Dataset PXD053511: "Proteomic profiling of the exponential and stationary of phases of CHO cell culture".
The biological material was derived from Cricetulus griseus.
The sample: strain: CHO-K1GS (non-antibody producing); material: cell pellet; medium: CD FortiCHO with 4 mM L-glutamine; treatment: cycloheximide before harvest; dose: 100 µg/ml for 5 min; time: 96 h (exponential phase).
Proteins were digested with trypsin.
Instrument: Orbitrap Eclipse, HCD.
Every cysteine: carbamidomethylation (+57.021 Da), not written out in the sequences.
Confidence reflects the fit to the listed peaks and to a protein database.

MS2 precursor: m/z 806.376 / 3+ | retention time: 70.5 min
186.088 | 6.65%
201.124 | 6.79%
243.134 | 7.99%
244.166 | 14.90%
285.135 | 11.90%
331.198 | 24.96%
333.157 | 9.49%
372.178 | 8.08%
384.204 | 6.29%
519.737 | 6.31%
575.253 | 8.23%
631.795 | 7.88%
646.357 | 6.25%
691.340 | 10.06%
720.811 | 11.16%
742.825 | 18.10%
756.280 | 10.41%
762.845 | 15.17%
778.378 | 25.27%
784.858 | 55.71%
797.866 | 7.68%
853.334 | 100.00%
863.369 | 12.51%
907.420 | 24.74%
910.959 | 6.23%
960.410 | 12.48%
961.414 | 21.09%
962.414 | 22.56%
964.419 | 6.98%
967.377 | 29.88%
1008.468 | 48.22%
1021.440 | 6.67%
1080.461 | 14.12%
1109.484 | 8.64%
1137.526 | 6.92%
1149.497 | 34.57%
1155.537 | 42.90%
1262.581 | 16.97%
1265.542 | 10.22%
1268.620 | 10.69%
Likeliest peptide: FHVGSYGDTGQLFTESCSISPK (99%)
Modified residues: only the fixed ones
Elemental formula: C106H157N27O36S
Intensity explained: 46%
Bond coverage: 13 of 21
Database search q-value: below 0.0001
Order taken from the database: F1-H2, G4-D8, C17-I19, P21-K22
Fragment assignments:
186.088 | 6.65% (int GQ)
201.124 | 6.79% (unassigned)
243.134 | 7.99% (unassigned)
244.166 | 14.90% (y2)
285.135 | 11.90% (b2)
331.198 | 24.96% (y3)
333.157 | 9.49% (unassigned)
372.178 | 8.08% (unassigned)
384.204 | 6.29% (b3)
519.737 | 6.31% (unassigned)
575.253 | 8.23% (b11^2+)
631.795 | 7.88% (b12^2+)
646.357 | 6.25% (unassigned)
691.340 | 10.06% (y6)
720.811 | 11.16% (unassigned)
742.825 | 18.10% (unassigned)
756.280 | 10.41% (unassigned)
762.845 | 15.17% (unassigned)
778.378 | 25.27% (y7)
784.858 | 55.71% (unassigned)
797.866 | 7.68% (unassigned)
853.334 | 100.00% (unassigned)
863.369 | 12.51% (b8)
907.420 | 24.74% (y8)
910.959 | 6.23% (unassigned)
960.410 | 12.48% (unassigned)
961.414 | 21.09% (unassigned)
962.414 | 22.56% (unassigned)
964.419 | 6.98% (b9)
967.377 | 29.88% (unassigned)
1008.468 | 48.22% (y9)
1021.440 | 6.67% (b10)
1080.461 | 14.12% (unassigned)
1109.484 | 8.64% (unassigned)
1137.526 | 6.92% (y10-H2O)
1149.497 | 34.57% (b11)
1155.537 | 42.90% (y10)
1262.581 | 16.97% (b12)
1265.542 | 10.22% (unassigned)
1268.620 | 10.69% (y11)
Likely interfering peptide: SLFGQLNPPDTDHGD (2+), giving b2 201.124, b6 646.357, y7 756.280, y8 853.334, y9 967.377, y10 1080.461, y12 1265.542